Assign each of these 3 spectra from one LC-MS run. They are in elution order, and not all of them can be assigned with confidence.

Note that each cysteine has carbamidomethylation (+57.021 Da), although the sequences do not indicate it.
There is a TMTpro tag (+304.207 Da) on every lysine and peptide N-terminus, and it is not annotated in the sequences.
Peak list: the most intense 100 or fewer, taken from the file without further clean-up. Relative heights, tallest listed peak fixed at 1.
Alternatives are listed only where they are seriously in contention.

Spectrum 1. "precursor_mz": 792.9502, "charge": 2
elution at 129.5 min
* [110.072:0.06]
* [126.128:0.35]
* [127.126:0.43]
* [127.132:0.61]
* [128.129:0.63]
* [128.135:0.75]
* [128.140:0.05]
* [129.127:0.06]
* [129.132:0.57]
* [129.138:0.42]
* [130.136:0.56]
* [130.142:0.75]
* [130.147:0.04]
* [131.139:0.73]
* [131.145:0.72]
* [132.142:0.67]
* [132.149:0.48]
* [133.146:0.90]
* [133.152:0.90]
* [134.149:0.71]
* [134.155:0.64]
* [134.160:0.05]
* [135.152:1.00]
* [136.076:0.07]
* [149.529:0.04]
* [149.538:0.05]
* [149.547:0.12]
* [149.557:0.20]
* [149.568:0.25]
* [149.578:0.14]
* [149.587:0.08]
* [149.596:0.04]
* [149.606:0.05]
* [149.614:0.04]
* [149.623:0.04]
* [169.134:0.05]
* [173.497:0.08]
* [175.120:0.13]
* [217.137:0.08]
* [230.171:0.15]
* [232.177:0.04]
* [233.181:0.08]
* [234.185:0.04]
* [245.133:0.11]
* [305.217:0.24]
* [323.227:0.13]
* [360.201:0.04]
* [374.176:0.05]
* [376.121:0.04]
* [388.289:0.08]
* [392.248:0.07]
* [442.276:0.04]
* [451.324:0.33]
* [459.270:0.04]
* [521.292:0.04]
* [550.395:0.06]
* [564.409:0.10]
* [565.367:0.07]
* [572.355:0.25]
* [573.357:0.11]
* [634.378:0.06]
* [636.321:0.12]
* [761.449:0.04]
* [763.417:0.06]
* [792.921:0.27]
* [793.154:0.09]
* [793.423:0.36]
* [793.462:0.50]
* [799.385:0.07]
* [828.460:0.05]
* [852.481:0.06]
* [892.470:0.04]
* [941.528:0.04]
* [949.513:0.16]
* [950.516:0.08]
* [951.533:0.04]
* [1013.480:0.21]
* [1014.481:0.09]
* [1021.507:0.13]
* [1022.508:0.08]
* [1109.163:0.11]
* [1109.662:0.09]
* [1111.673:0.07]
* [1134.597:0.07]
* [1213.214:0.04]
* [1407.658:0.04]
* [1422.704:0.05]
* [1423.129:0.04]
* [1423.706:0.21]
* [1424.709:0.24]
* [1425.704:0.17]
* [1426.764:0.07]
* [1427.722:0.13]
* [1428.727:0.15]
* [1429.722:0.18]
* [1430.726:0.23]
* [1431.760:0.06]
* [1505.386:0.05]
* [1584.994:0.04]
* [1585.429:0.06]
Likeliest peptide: SELEEELK
Probability: 0.70
Also possible: SEIEEELK (0.20)
Ion assignments under the best match: y1 = 451.324; y2 = 564.409; y5 = 951.533; b1 = 392.248; b2 = 521.292; b3 = 634.378; b4 = 763.417; b5 = 892.470; b6 = 1021.507; b7 = 1134.597; whole tag = 305.217; reporter ion = 126.128; reporter ion = 127.126; reporter ion = 127.132; reporter ion = 128.129; reporter ion = 128.135; reporter ion = 128.140; reporter ion = 129.127; reporter ion = 129.132; reporter ion = 129.138; reporter ion = 130.136; reporter ion = 130.142; reporter ion = 130.147; reporter ion = 131.139; reporter ion = 131.145; reporter ion = 132.142; reporter ion = 132.149; reporter ion = 133.146; reporter ion = 133.152; reporter ion = 134.149; reporter ion = 134.155; reporter ion = 134.160; reporter ion = 135.152; b6 M+1 = 1022.508
Probable co-eluting peptide: SEDYVDIVQGR/2 at m/z 792.92, with y1 = 175.120; y3 = 360.201; y4 = 459.270; y5 = 572.355; b3 = 636.321; b4 = 799.385; y8 = 949.513; b6 = 1013.480

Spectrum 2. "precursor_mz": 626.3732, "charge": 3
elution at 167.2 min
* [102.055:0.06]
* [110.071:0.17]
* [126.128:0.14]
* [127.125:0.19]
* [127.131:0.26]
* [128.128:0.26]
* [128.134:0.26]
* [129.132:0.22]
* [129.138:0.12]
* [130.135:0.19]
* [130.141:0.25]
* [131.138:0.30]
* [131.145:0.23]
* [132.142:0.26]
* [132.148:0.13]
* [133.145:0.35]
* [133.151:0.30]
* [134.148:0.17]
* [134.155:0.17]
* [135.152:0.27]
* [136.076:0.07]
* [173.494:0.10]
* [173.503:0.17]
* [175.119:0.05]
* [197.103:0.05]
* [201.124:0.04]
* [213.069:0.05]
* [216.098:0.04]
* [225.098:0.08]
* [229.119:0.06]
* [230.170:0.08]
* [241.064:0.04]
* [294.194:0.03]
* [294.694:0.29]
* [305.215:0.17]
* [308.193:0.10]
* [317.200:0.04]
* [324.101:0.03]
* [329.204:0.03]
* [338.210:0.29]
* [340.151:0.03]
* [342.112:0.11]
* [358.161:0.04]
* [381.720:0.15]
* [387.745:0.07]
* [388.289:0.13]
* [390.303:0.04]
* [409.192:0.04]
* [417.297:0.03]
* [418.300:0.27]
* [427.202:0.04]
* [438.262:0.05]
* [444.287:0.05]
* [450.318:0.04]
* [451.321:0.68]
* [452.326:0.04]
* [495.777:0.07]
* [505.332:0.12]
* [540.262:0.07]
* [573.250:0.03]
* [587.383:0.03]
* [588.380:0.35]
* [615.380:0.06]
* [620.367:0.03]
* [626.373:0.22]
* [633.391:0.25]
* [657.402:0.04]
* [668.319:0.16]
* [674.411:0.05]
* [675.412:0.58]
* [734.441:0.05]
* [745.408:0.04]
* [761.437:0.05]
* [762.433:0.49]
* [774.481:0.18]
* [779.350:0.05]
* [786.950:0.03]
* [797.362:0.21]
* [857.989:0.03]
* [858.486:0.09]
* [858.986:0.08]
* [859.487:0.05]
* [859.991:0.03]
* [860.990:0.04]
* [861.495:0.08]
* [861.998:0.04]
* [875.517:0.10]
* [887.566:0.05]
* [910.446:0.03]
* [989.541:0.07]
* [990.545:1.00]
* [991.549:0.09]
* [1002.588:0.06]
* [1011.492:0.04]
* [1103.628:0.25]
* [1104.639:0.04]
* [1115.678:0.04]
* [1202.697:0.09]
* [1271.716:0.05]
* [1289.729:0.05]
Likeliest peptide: LSQELDLVSHK
Probability: 0.99
Formula: C71[13C]14H143N17[15N]4O25; Explained intensity: 81%; From protein: Nucleobindin-2 (Nucb2, P81117)
Ion assignments: y1 = 451.321; y2 = 588.380; y2²⁺ = 294.694; y3 = 675.412; y3²⁺ = 338.210; y4 = 774.481; y4²⁺ = 387.745; y5 = 887.566; y5²⁺ = 444.287; y6 = 1002.588; y7 = 1115.678; b1 = 418.300; b2 = 505.332; b3 = 633.391; b4 = 762.433; b5 = 875.517; b6 = 990.545; b7 = 1103.628; b8 = 1202.697; b9 = 1289.729; y3-H2O = 657.402; y3-H2O²⁺ = 329.204; b3-H2O = 615.380; b4-NH3 = 745.408; b5-NH3 = 858.486; b9-H2O = 1271.716; a1 = 390.303; a4 = 734.441; prec-H2O³⁺ = 620.367; prec³⁺ = 626.373; int. SH-CO = 197.103; int. LD-CO = 201.124; int. SQ = 216.098; int. SH = 225.098; int. LD = 229.119; int. ELD-H2O = 340.151; int. ELD = 358.161; Imm-E = 102.055; Imm-H = 110.071; whole tag = 305.215; reporter ion = 126.128; reporter ion = 127.125; reporter ion = 127.131; reporter ion = 128.128; reporter ion = 128.134; reporter ion = 129.132; reporter ion = 129.138; reporter ion = 130.135; reporter ion = 130.141; reporter ion = 131.138; reporter ion = 131.145; reporter ion = 132.142; reporter ion = 132.148; reporter ion = 133.145; reporter ion = 133.151; reporter ion = 134.148; reporter ion = 134.155; reporter ion = 135.152; y1 M+1 = 452.326; b5-NH3 M+1 = 859.487; b6 M+1 = 991.549; b7 M+1 = 1104.639

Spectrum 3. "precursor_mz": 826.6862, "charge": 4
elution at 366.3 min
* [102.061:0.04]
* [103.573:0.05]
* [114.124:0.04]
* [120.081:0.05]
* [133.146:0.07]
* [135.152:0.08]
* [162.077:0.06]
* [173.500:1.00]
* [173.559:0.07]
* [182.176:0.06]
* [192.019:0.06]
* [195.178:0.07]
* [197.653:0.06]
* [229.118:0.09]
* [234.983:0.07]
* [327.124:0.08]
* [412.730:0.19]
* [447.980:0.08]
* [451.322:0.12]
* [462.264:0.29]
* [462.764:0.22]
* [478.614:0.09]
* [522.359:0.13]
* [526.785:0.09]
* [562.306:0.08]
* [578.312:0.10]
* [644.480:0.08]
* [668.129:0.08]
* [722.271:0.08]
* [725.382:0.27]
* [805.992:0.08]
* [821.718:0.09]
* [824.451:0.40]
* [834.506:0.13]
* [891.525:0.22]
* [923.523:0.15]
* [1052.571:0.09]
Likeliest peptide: SADFVVEAIGDDVGTLGFSVEGPSQAK
Probability: 0.90
Formula: C134[13C]14H233N31[15N]4O49; Explained intensity: 36%; From protein: Filamin-A (Flna, Q8BTM8)
Ion assignments: y1 = 451.322; y2 = 522.359; y5 = 834.506; y6 = 891.525; b3 = 578.312; b4 = 725.382; b5 = 824.451; b6 = 923.523; b7 = 1052.571; Imm-F = 120.081; reporter ion = 133.146; reporter ion = 135.152

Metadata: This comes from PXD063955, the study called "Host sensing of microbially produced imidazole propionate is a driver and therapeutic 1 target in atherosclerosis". Sample origin: Mus musculus. Digestion enzyme: trypsin. The fragmentation method was HCD, and the measurements were made on Orbitrap Fusion.